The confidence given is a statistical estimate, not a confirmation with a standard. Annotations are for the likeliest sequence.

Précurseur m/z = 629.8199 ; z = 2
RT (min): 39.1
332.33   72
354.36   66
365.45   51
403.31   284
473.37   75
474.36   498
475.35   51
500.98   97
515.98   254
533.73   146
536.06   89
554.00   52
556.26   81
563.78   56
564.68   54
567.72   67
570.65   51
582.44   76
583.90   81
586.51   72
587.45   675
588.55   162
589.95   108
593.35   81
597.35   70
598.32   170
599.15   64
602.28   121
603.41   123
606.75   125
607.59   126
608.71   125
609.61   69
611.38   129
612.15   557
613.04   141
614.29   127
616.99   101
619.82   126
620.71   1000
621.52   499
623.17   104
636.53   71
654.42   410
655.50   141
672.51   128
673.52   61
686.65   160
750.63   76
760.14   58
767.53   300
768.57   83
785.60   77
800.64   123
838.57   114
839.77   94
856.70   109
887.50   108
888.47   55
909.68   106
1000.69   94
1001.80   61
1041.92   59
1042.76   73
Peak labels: 332.33 y2 | 403.31 y3 | 474.36 y4 | 587.45 y5 | 686.65 y6 | 800.64 y7 | 887.50 y8 | 1000.69 y9 | 500.98 y9++ | 672.51 b6 | 785.60 b7 | 856.70 b8 | 354.36 b3-H2O | 654.42 b6-H2O | 767.53 b7-H2O | 838.57 b8-H2O | 909.68 b9-H2O | 620.71 precursor-H2O++ | 475.35 y4 isotope | 588.55 y5 isotope | 655.50 b6-H2O isotope | 673.52 b6 isotope | 768.57 b7-H2O isotope | 888.47 y8 isotope | 1001.80 y9 isotope
Best match: EELSNVLAAM(+15.99)R(+10.01) [near certain]
Chemical formula: C45[13C]6H89N11[15N]4O19S
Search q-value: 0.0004
Source protein: Large ribosomal subunit protein eL36 (RPL36, Q9Y3U8)
Protein positions: 88-98
Species: Homo sapiens
Precursor neutral mass: 1257.625 Da
Stretches of unproven order: M10-R11

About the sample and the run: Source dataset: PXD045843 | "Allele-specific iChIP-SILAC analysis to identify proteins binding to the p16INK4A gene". The specimen is from Homo sapiens. Sample details: strain: HCT116; material: cells; treatment: anti-FLAG immunoprecipitation (iChIP of p16INK4A locus). Enzyme: trypsin. Peptides were fragmented with CID and the spectra were recorded on LTQ Orbitrap Velos. The fragment scans are low resolution (about ±0.5 m/z).